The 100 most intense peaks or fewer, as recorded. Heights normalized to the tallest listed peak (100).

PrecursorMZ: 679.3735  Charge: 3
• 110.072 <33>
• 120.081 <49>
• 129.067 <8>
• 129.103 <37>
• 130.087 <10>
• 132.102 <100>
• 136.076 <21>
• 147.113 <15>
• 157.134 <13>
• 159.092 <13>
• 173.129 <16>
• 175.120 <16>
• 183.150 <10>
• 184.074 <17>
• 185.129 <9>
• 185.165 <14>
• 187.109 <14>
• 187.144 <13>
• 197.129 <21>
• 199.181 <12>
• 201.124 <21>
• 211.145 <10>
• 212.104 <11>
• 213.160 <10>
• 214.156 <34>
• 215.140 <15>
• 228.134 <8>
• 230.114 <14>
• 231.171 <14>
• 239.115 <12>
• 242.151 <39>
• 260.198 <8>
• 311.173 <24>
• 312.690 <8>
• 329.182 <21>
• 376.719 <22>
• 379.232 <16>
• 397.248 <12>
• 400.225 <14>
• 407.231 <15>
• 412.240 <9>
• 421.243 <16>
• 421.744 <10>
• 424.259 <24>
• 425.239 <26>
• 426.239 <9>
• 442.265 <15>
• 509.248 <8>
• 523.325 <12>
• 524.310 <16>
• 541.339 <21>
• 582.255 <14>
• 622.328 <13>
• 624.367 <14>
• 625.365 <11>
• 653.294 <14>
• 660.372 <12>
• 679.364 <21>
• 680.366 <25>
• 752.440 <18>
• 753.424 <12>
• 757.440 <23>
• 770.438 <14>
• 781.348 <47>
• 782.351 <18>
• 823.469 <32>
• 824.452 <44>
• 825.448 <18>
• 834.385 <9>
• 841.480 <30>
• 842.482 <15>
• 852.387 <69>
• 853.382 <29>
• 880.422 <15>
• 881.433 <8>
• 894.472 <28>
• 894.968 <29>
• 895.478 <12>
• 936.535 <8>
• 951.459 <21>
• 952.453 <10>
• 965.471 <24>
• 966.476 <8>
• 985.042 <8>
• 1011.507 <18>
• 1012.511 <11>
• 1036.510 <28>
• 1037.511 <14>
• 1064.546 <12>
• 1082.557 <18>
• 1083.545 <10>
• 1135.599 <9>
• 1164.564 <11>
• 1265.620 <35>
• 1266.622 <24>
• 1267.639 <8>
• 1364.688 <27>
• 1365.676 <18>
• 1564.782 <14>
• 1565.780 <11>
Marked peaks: y1 = 132.102; b8-NH3 = 824.452; b2 = 242.151; a2 = 214.156; imm. H = 110.072; b8-H2O = 823.469; b8 = 841.480; b18-H2O++ isotope = 894.968; b18-H2O++ = 894.472; b4-NH3 = 425.239; b4-H2O = 424.259; b3-H2O = 311.173; b3 = 329.182; b5 = 541.339; b7-H2O = 752.440; y11 = 1082.557; y10 = 1011.507; b8-NH3 isotope = 825.448; b5-NH3 = 524.310; b4 = 442.265; b8 isotope = 842.482; b6-H2O = 624.367; b7 = 770.438; y2 = 231.171; b5-H2O = 523.325; y11-H2O = 1064.546; b7-NH3 = 753.424; y10 isotope = 1012.511; y2-H2O = 213.160; b4-NH3 isotope = 426.239
Peptide matches:
1. QLSIVTQAIAGAAHTLDDVI 0.99
Mods: none
Molecular formula: C89H150N24O30
Calculated monoisotopic mass: 2035.0950 Da
Bonds covered: 10 of 19
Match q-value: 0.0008
Organism: Danio rerio

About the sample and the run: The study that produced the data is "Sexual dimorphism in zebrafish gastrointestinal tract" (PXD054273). The biological source of the sample is Danio rerio. Experimental condition: material: gastrointestinal tract. Digest: trypsin. Mass spectrometer Q Exactive HF, fragmentation HCD.